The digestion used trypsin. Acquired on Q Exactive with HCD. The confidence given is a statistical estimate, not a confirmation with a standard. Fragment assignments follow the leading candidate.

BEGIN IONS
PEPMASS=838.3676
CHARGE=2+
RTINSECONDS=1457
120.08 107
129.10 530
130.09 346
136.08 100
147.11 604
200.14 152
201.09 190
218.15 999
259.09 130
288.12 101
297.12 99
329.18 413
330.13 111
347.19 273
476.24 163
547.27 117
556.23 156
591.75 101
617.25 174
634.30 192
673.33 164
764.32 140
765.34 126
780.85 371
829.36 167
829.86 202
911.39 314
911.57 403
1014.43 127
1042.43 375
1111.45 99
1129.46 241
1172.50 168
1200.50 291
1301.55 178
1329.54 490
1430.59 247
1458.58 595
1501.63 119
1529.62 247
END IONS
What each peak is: {"120.08": "Imm-F", "129.10": "y1-H2O", "130.09": "y1-NH3", "147.11": "y1", "200.14": "y2-H2O", "201.09": "int AE", "218.15": "y2", "259.09": "int EE", "288.12": "int SAE", "329.18": "y3-H2O", "330.13": "int AEE", "347.19": "y3", "476.24": "y4", "547.27": "y5", "556.23": "b9-H2O++", "591.75": "b10-H2O++", "617.25": "b5", "634.30": "y6", "764.32": "b6", "765.34": "y7", "780.85": "y13++", "829.36": "parent-H2O++", "829.86": "parent-NH3++", "911.39": "b7", "1014.43": "a8", "1042.43": "b8", "1111.45": "b9-H2O", "1129.46": "b9", "1172.50": "a10", "1200.50": "b10", "1301.55": "a11", "1329.54": "b11", "1430.59": "a12", "1458.58": "b12", "1501.63": "a13", "1529.62": "b13"}
Peptide: DTERDFFMSAEEAK 0.99
Mods: none; Molecular formula: C71H106N18O27S; Matched intensity: 92%; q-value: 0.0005; Protein's organism: Acetivibrio thermocellus; Measured neutral mass: 1674.721 Da